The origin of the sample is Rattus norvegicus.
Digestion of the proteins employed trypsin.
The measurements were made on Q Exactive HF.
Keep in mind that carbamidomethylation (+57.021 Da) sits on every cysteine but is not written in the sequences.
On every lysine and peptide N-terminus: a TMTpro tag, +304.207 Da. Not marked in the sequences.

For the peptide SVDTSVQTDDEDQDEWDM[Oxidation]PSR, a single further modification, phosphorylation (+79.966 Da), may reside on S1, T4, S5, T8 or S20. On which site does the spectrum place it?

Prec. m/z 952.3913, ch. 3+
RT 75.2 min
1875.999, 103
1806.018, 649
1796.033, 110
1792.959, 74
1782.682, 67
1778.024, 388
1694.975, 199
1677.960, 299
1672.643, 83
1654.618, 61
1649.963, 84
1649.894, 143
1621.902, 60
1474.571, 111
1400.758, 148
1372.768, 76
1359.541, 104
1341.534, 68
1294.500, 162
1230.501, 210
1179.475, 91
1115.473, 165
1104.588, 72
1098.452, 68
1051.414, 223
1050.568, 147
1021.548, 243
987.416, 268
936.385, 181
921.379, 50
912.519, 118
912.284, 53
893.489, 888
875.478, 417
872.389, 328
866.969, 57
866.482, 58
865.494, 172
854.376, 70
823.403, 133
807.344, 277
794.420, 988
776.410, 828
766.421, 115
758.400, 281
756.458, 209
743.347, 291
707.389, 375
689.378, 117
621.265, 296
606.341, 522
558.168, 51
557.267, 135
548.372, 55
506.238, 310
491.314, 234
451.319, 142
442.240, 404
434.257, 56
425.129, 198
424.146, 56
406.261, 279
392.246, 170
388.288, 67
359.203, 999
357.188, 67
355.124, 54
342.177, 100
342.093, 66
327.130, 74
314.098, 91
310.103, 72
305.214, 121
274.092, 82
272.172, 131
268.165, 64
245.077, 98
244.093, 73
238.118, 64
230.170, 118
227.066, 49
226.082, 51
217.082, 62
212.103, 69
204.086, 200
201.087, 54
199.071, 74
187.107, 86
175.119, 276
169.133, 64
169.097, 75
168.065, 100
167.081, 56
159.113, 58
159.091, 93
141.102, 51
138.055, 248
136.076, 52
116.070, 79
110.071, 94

Supporting ion data: b_5 at 794.420, b_6 at 893.489 and b_7 at 1021.548. Fit: T8, not S5. The modification must be on T8, not on T4, to fit b_4 at 707.389, b_5 at 794.420 and b_6 at 893.489. What is seen for b_3 at 606.341, b_5 at 794.420 and b_6 at 893.489 fits T8 and does not fit S1. Result: site T8, SVDTSVQT[Phospho]DDEDQDEWDM[Oxidation]PSR.

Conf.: near certain, 99%
Annotated peaks:
175.119  y_1
359.203  y_3
506.238  y_4
621.265  y_5
807.344  y_6
936.385  y_7
1051.414  y_8
1179.475  y_9
1294.500  y_10
392.246  b_1
491.314  b_2
606.341  b_3
707.389  b_4
794.420  b_5
893.489  b_6
1021.548  b_7
342.177  y_3-NH3
442.240  y_4-CH4SO
557.267  y_5-CH4SO
743.347  y_6-CH4SO
872.389  y_7-CH4SO
987.416  y_8-CH4SO
1115.473  y_9-CH4SO
1230.501  y_10-CH4SO
1359.541  y_11-CH4SO
1474.571  y_12-CH4SO
689.378  b_4-H2O
776.410  b_5-H2O
875.478  b_6-H2O
1104.588  b_8-H3PO4
766.421  a_5
865.494  a_6
159.113  internal-SV-CO
169.097  internal-SV-H2O
187.107  internal-SV
199.071  internal-DT-H2O
217.082  internal-DT
227.066  internal-DE-H2O
244.093  internal-DQ
245.077  internal-DE
159.091  imm W
305.214  intact tag